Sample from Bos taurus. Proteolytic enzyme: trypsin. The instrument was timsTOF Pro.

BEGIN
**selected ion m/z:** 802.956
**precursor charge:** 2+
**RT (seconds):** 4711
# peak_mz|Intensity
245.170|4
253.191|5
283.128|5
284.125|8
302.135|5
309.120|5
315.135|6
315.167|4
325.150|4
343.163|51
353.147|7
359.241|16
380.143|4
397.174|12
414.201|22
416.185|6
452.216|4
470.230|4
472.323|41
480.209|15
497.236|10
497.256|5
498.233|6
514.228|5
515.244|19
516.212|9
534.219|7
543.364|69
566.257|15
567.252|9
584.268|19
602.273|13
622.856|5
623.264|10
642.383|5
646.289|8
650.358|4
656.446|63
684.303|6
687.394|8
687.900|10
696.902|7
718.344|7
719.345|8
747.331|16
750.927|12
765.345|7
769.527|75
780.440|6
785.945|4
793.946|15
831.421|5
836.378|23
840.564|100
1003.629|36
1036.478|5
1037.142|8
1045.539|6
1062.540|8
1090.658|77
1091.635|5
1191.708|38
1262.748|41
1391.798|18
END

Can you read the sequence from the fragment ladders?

For precursor m/z 802.956 and charge 2+: neutral mass 1603.897 Da.

From the C-terminus, the y series, with water plus one proton (19.018) as its origin:
y(n) 359.241: +340.223 = residues left unassigned
y(n) 472.323: +113.082 = L/I
y(n) 543.364: +71.041 = A
y(n) 656.446: +113.082 = L/I
y(n) 769.527: +113.081 = L/I
y(n) 840.564: +71.037 = A
y(n) 1003.629: +163.065 = Y
y(n) 1090.658: +87.029 = S
y(n) 1191.708: +101.050 = T
y(n) 1262.748: +71.040 = A
y(n) 1391.798: +129.050 = E
Delta (MH+ - last y): 213.11 = tentatively G + R, or N + V, order unknown

Beginning at a proton (1.007), read the b ions from the N-terminus:
b(n) 343.163: +342.156 = residues left unassigned
b(n) 414.201: +71.038 = A
b(n) 515.244: +101.043 = T
b(n) 602.273: +87.029 = S
b(n) 765.345: +163.072 = Y
b(n) 836.378: +71.033 = A
b(n) 1062.540: +226.162 = a gap consistent with L/I + L/I

The steps fix [213.11 Da]EATSYALLAL[340.223 Da], where a mass stands for residues that they leave open. L is written for L/I.

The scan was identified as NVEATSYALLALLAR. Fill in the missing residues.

NV weighs 213.111, for the gap of 213.11.
LAR weighs 340.222, for the gap of 340.223.
Whole peptide: calculated 1603.893 Da, measured 1603.897.

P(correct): 99%
Ions assigned:
y8: 840.564
y10: 1090.658
y7: 769.527
y5: 543.364
y6: 656.446
b3: 343.163
y4: 472.323
y12: 1262.748
y11: 1191.708
y9: 1003.629
b8: 836.378
b4: 414.201
b6-H2O: 584.268
b5: 515.244
y13: 1391.798
b7-H2O: 747.331
y3: 359.241
p-H2O++: 793.946
b6: 602.273
b4-NH3: 397.174
b5-H2O: 497.236
y13-H2O++ M+1: 687.900
y13-H2O++: 687.394
EAT-H2O internal: 284.125
b10: 1062.540
b7: 765.345
b10-NH3: 1045.539
EAT internal: 302.135
b3-H2O: 325.150
a3: 315.167